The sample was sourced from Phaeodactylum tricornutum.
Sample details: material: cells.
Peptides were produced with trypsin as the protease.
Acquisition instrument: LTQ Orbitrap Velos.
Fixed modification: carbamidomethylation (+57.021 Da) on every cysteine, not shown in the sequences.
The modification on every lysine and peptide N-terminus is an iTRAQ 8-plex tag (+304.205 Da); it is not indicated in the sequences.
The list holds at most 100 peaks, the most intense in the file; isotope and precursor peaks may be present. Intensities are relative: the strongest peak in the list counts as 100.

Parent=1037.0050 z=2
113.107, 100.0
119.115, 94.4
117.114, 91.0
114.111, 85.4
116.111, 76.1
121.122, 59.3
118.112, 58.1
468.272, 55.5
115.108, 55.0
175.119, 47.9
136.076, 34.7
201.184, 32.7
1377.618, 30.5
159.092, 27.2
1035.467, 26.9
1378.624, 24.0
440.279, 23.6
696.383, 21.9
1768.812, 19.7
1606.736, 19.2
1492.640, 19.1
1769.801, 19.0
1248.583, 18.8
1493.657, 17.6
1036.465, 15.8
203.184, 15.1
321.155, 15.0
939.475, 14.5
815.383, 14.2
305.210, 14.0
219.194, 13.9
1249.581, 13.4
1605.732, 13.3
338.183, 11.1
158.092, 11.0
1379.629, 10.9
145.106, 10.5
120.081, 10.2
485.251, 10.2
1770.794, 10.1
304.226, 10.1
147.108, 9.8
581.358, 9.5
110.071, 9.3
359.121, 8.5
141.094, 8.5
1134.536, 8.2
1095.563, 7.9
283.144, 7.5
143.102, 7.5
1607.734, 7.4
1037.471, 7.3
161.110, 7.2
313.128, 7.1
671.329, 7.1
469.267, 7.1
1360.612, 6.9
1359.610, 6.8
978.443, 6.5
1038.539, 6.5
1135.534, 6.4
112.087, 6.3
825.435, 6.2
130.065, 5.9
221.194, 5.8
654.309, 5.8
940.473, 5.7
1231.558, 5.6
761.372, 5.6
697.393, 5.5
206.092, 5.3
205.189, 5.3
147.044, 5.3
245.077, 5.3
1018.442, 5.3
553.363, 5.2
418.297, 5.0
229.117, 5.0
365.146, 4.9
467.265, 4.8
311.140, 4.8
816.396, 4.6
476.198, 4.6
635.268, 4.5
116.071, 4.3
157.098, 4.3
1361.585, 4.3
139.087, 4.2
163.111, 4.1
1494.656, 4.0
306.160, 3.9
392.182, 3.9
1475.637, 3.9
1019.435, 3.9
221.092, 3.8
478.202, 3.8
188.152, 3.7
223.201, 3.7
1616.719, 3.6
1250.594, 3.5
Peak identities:
175.119	y1
338.183	y2
485.251	y3
671.329	y4
815.383	y6
978.443	y7
1134.536	y9
1248.583	y10
1377.618	y11
1492.640	y12
1605.732	y13
468.272	b1
581.358	b2
696.383	b3
825.435	b4
939.475	b5
1095.563	b7
158.092	y1-17
321.155	y2-17
654.309	y4-17
1018.442	y8-17
1231.558	y10-17
1359.610	y11-18
1360.612	y11-17
1475.637	y12-17
440.279	a1
553.363	a2
157.098	int(VG)
221.092	int(GY)
229.117	int(LD)
245.077	int(DE)
283.144	int(FY-28)
311.140	int(FY)
359.121	int(DEN)
365.146	int(GYGS)
112.087	imm R-17
136.076	imm Y
159.092	imm W
305.210	intact tag
113.107	reporter ion
114.111	reporter ion
115.108	reporter ion
116.111	reporter ion
117.114	reporter ion
118.112	reporter ion
119.115	reporter ion
121.122	reporter ion
940.473	b5 isotope
1135.534	y9 isotope
1249.581	y10 isotope
1250.594	y10 2nd isotope
1378.624	y11 isotope
1379.629	y11 2nd isotope
1606.736	y13 isotope
1607.734	y13 2nd isotope
What it could be:
- YLDENVGYGSWFYR (near certain)
Modified residues: only the fixed ones
Molecular formula: C91[13C]7H133N22[15N]O27
Monoisotopic mass: 2071.9946 Da
Intensity explained: 76%
Protein match: Uncharacterized protein (PTTT1_LOCUS19524, A0A8J9TKH5)
Protein positions: 210-223
Species: Phaeodactylum tricornutum
Measured neutral mass: 2071.995 Da